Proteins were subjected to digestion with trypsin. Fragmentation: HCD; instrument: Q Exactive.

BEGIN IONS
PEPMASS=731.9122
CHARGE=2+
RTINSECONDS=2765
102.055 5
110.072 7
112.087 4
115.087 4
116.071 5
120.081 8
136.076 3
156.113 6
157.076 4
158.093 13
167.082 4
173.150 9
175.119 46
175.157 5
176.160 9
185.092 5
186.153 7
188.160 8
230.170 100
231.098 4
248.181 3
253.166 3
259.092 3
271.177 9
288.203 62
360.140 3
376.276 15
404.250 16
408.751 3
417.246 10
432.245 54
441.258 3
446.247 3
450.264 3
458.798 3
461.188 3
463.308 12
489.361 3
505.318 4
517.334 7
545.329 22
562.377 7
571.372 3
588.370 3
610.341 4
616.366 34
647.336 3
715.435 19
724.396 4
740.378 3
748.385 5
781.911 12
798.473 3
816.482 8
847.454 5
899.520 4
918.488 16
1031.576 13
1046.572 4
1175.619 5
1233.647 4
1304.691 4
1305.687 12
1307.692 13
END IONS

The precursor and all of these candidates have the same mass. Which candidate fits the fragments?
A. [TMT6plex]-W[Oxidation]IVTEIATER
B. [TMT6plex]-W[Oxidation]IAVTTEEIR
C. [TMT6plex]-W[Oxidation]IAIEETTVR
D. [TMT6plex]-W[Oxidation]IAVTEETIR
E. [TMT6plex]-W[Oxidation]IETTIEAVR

[TMT6plex]-W[Oxidation]IAVTTEEIR, option B. Match counts for b and y ions: 5 for A, 15 for B, 7 for C, 13 for D and 5 for E.

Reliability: 90%
Fragment matches: 102.055 -> imm(E), 112.087 -> imm(R-NH3), 158.093 -> y1-NH3, 175.119 -> y1, 230.170 -> intact tag, 231.098 -> int(TE), 259.092 -> int(EE), 271.177 -> y2-NH3, 288.203 -> y2, 360.140 -> int(TEE), 404.250 -> a1, 417.246 -> y3, 432.245 -> b1, 461.188 -> int(TTEE), 517.334 -> a2, 545.329 -> b2, 588.370 -> a3, 616.366 -> b3, 647.336 -> y5, 715.435 -> b4, 748.385 -> y6, 798.473 -> b5-H2O, 816.482 -> b5, 847.454 -> y7, 899.520 -> b6-H2O, 918.488 -> y8, 1031.576 -> y9, 1046.572 -> b7, 1175.619 -> b8